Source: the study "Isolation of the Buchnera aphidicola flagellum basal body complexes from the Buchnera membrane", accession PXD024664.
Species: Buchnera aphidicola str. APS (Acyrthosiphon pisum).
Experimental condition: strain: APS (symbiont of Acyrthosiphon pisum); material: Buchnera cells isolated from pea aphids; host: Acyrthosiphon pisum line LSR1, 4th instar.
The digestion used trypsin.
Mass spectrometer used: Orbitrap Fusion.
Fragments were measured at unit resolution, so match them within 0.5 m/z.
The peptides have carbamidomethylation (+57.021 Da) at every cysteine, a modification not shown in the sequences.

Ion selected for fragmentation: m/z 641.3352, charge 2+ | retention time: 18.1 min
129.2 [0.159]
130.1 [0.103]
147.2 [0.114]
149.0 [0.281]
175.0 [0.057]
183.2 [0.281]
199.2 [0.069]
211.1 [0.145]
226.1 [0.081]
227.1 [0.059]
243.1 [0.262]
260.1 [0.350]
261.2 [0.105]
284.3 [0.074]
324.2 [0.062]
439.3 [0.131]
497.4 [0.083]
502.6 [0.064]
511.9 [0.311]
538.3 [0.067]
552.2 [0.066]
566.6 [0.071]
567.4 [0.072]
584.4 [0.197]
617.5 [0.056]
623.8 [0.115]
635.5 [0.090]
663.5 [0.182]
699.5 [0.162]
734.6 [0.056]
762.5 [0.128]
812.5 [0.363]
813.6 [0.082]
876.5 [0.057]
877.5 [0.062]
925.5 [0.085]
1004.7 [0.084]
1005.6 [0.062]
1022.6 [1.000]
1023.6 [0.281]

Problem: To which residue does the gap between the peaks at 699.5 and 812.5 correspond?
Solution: The spacing comes out at 113.0. That corresponds to leucine or isoleucine (L/I), residue mass 113.1.

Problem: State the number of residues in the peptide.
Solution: The peptide is 11 residues long.

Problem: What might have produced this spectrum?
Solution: MQPIIDSHVNK - 0.99

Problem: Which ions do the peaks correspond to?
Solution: y1 = 147.2; y2 = 261.2; y4 = 497.4; y5 = 584.4; y6 = 699.5; y7 = 812.5; y8 = 925.5; y9 = 1022.6; y9++ = 511.9; b2 = 260.1; y1-H2O = 129.2; y5-NH3 = 567.4; b2-NH3 = 243.1; y9-H2O or b9-NH3 = 1004.7; y7 iso1 = 813.6; y9 iso1 = 1023.6